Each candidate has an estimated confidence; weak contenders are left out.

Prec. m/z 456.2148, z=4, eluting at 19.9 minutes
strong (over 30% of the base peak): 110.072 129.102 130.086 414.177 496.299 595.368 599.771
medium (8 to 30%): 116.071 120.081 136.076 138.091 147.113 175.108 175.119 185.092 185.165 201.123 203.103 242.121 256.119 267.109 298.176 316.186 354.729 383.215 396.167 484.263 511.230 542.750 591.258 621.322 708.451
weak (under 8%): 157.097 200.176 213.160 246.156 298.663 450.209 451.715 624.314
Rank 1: HEFPINGQDYHTHAR (0.99)
Molecular formula: C80H112N26O24; Calculated monoisotopic mass: 1820.8343 Da; Mass error: -2.3 ppm; Intensity explained: 52%; Cleavages seen: 11 of 14; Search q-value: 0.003; Source protein: SPbeta prophage-derived uncharacterized protein YomK (yomK, O31974); Protein's organism: Bacillus subtilis; Residues the ladder does not order: H1-E2, G7-Q8, D9-Y10
Peak assignments:
  110.072 imm. H
  120.081 imm. F
  136.076 imm. Y
  175.119 y1
  246.156 y2
  256.119 b4++
  267.109 b2
  383.215 y3
  396.167 b3-H2O
  414.177 b3
  450.209 y7++
  451.715 parent-H2O++++
  484.263 y4
  511.230 b4
  542.750 y9++
  591.258 y10-NH3++
  599.771 y10++
  621.322 y5
  624.314 b5

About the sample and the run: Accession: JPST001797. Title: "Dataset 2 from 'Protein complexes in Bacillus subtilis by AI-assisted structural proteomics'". Species of origin: Bacillus subtilis subsp. subtilis str. 168. Whole-cell crosslinking mass spectrometry maps protein-protein interactions in Bacillus subtilis. Cells were crosslinked in suspension with the cleavable crosslinker DSSO, lysed, and this dataset covers the cell debris (insoluble) proteome, digested, enriched and fractionated by strong cation exchange and peptide size exclusion chromatography. Interactions were used to validate AlphaFold-Multimer structural models. The sample: strain: 168; material: cell debris (insoluble fraction); treatment: in-cell crosslinking with DSSO; fraction: SCX 15-16. Proteolysis was carried out with trypsin. Measured on Q Exactive HF.